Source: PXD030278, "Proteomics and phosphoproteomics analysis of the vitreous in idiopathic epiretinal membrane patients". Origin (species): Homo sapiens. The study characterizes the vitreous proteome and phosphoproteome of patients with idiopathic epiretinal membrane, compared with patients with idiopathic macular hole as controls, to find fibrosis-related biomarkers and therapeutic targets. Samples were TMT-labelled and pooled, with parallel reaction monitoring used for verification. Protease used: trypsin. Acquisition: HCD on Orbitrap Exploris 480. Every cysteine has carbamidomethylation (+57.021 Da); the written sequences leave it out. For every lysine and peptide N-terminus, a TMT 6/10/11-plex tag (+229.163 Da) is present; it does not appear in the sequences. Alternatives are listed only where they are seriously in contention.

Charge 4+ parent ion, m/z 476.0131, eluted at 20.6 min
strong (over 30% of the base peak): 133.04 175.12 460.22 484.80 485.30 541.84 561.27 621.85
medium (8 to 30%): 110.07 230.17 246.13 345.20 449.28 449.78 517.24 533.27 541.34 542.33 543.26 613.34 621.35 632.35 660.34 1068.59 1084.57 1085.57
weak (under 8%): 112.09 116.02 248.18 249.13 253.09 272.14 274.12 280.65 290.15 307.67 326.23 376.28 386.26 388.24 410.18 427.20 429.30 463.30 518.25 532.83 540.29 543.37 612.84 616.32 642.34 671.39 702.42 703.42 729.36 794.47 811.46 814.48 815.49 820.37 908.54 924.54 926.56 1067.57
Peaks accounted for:
175.12  y1
290.15  y2
427.20  y3
540.29  y4
449.28  y5++
484.80  y6++
541.34  y7++
621.35  y8++
345.20  b1
460.22  b2
561.27  b3
660.34  b4
820.37  b5
272.14  y2-H2O
410.18  y3-NH3
532.83  y7-NH3++
612.84  y8-NH3++
543.26  b3-H2O
533.27  a3
632.35  a4
246.13  int. CL-CO
253.09  int. HD
274.12  int. CL
429.30  int. AK
702.42  int. CLAK
110.07  imm H
112.09  imm R-NH3
133.04  imm C(cam)
230.17  tag ion
449.78  y5++ iso1
485.30  y6++ iso1
613.34  y8-NH3++ iso1
Peptide matches:
* DDTVCLAKLHDR: 99%
Modifications: only the fixed ones
Calculated monoisotopic mass: 1900.0242 Da
Error: -0.5 ppm
Intensity explained: 70%
Bonds covered: 11 of 11
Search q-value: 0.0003
From protein: Serotransferrin (TF, P02787)
Observed mass: 1900.023 Da